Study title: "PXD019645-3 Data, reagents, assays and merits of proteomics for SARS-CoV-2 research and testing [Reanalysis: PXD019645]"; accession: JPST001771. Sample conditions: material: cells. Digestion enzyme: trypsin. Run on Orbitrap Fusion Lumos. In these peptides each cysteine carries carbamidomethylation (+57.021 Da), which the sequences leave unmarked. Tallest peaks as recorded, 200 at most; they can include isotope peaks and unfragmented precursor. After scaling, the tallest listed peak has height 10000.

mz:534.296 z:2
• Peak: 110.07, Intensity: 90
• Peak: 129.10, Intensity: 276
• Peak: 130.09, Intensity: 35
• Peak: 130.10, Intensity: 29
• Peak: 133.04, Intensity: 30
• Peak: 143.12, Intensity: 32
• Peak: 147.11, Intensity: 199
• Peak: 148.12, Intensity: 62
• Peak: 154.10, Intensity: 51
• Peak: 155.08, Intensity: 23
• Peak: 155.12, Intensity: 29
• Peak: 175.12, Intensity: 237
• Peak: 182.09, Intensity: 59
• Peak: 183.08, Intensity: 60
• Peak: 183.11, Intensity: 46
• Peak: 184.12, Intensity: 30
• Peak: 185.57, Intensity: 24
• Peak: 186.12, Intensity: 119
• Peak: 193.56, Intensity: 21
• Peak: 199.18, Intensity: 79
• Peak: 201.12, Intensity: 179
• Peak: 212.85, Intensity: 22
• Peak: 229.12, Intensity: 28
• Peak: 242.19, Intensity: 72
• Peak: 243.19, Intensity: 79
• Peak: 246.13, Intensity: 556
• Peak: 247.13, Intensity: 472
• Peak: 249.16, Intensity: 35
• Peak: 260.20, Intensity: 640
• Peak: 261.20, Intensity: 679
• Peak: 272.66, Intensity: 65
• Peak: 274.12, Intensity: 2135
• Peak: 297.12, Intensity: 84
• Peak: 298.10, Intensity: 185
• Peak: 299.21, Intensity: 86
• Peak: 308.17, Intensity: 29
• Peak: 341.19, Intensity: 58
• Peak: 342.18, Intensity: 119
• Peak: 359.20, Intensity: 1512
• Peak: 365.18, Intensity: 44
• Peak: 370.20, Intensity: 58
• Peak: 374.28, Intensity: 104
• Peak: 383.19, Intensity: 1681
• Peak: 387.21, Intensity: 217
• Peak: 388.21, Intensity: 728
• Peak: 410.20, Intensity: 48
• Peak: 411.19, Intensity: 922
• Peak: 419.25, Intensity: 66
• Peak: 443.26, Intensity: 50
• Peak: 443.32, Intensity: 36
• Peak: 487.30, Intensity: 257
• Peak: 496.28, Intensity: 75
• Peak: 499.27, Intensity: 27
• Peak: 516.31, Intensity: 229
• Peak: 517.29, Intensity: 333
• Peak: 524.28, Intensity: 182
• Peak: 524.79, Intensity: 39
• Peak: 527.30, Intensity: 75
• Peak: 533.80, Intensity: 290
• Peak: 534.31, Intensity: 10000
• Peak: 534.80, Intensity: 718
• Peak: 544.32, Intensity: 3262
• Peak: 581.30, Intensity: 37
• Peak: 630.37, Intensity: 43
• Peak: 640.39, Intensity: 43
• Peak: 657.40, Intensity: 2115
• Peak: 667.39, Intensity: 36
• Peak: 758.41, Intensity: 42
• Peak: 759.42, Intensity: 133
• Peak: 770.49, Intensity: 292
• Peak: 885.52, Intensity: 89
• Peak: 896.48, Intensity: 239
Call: (pyro)-QADIIGKPSR
Certainty: firm
Molecular formula: C46H78N14O15; Calculated mass: 1066.5771 Da; Neutral mass: 1066.577 Da
Ion assignments: 155.08 a2 | 175.12 y1 | 183.08 b2 | 186.12 int(GK) | 201.12 int(DI-CO) | 229.12 int(DI) | 272.66 y5^2 | 298.10 b3 | 299.21 int(IGK) | 341.19 y3-H2O | 342.18 y3-NH3 | 359.20 y3 | 383.19 a4 | 411.19 b4 | 443.26 y8^2 | 487.30 y4 | 496.28 a5 | 524.28 b5 | 527.30 y5-NH3 | 544.32 y5 | 581.30 b6 | 640.39 y6-NH3 | 657.40 y6 | 770.49 y7 | 885.52 y8